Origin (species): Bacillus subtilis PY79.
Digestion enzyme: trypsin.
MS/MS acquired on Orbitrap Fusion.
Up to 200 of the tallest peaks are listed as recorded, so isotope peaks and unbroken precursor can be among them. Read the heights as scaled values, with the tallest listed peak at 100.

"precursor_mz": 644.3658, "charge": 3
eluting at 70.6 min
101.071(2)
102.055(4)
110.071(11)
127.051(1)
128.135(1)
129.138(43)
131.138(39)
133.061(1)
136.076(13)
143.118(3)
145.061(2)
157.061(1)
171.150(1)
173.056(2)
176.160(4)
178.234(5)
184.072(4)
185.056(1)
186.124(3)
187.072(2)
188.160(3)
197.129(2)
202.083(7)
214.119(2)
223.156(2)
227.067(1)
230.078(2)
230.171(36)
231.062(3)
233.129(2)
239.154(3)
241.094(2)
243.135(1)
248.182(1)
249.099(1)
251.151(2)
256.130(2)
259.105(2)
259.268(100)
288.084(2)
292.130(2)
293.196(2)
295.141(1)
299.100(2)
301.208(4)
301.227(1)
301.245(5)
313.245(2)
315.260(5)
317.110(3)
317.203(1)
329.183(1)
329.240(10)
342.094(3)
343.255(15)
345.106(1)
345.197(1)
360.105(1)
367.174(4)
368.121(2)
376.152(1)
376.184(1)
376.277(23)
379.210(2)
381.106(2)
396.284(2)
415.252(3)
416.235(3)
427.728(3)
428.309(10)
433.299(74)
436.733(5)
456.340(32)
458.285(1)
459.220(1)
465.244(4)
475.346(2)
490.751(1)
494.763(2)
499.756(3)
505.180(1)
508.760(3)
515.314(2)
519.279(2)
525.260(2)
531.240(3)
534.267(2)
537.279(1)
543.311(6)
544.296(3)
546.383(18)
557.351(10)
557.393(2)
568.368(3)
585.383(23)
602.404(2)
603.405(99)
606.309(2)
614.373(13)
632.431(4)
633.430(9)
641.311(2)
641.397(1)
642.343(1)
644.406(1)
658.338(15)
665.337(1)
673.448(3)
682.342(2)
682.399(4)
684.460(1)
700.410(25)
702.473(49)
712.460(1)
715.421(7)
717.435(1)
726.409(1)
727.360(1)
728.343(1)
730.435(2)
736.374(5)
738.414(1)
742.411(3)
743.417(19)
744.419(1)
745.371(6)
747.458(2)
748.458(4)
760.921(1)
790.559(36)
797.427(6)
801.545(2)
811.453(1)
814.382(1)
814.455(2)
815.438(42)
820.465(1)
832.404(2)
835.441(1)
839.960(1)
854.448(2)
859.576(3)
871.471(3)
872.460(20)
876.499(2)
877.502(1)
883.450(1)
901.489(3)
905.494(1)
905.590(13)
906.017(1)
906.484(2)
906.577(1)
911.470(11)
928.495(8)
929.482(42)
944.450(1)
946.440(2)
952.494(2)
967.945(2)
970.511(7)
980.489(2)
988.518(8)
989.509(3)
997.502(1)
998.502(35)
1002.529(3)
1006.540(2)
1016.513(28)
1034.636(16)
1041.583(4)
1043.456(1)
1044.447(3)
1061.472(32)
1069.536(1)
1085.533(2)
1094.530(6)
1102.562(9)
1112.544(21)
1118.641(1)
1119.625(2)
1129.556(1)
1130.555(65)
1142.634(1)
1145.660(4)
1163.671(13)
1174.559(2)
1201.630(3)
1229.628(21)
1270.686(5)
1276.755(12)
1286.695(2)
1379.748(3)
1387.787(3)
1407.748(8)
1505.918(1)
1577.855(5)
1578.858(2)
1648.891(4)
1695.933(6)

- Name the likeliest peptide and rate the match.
  [+229.1629]-IIEDDGGSNVVGLGK[+229.1629], probability 99%

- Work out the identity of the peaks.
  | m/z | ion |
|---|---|
| 102.055 | imm E |
| 127.051 | internal GS-H2O |
| 128.135 | tag reporter |
| 129.138 | tag reporter |
| 131.138 | tag reporter |
| 145.061 | internal GS |
| 173.056 | internal DG |
| 184.072 | internal SN-H2O |
| 186.124 | internal NV-CO |
| 202.083 | internal SN |
| 214.119 | internal NV |
| 230.078 | internal DGG |
| 230.171 | whole tag |
| 231.062 | internal DD |
| 241.094 | internal GSN-H2O |
| 243.135 | internal IE |
| 259.105 | internal GSN |
| 288.084 | internal DDG |
| 315.260 | a_1 |
| 317.110 | internal DGGS |
| 342.094 | internal EDD-H2O |
| 343.255 | b_1 |
| 345.106 | internal DDGG |
| 360.105 | internal EDD |
| 376.277 | y_1 |
| 433.299 | y_2 |
| 456.340 | b_2 |
| 546.383 | y_3 |
| 557.393 | a_3 |
| 585.383 | b_3 |
| 603.405 | y_4 |
| 682.399 | b_4-H2O |
| 700.410 | b_4 |
| 702.473 | y_5 |
| 797.427 | b_5-H2O |
| 801.545 | y_6 |
| 815.438 | b_5 |
| 854.448 | b_6-H2O |
| 872.460 | b_6 |
| 901.489 | a_7 |
| 911.470 | b_7-H2O |
| 929.482 | b_7 |
| 988.518 | a_8 |
| 998.502 | b_8-H2O |
| 1016.513 | b_8 |
| 1102.562 | a_9 |
| 1112.544 | b_9-H2O |
| 1130.555 | b_9 |
| 1201.630 | a_10 |
| 1229.628 | b_10 |

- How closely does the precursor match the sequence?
  Against the calculated m/z of 644.3665, the error is -1.1 ppm.

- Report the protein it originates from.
  Transcription elongation factor GreA (greA, P80240), residues 77 to 91.

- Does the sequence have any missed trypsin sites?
  None present.

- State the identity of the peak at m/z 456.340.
  It is b_2 at m/z 456.340: the first 2 residues (II), charge 1+.